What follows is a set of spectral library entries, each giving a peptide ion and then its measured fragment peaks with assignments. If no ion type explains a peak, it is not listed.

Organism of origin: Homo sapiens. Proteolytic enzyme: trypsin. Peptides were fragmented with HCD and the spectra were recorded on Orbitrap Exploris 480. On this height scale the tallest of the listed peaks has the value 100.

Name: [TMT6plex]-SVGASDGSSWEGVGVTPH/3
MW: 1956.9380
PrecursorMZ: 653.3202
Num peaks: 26
110.071 36 imm. H
156.077 93 y1
159.092 73 imm. W
230.171 33 whole tag
235.119 50 y2-H2O
253.129 100 y2
258.145 8 int GVT
317.204 13 b1
336.166 7 y3-H2O
354.177 19 y3
388.276 6 a2
416.272 15 b2
473.291 33 b3
510.265 12 y5
516.338 12 a4
544.329 42 b4
631.362 18 b5
666.358 18 y7
746.387 33 b6
803.411 25 b7
862.443 9 a8
872.431 16 b8-H2O
890.439 20 b8
959.468 13 b9-H2O
960.467 14 b9-H2O iso1
977.469 12 b9
Estimated probability: 99%

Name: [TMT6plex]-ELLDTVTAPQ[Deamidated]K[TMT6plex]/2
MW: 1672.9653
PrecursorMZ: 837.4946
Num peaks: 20
230.170 100 whole tag
331.218 14 a1
359.212 50 b1
376.275 57 y1
444.305 12 a2
472.297 38 b2
585.381 17 b3
602.369 78 y3
673.409 25 y4
700.410 52 b4
774.450 31 y5
801.451 21 b5
873.523 12 y6
874.524 13 y6 iso1
900.526 12 b6
957.538 8 y7-NH3
974.573 14 y7
1001.578 11 b7
1072.605 8 b8
1089.597 7 y8
Estimated probability: 90%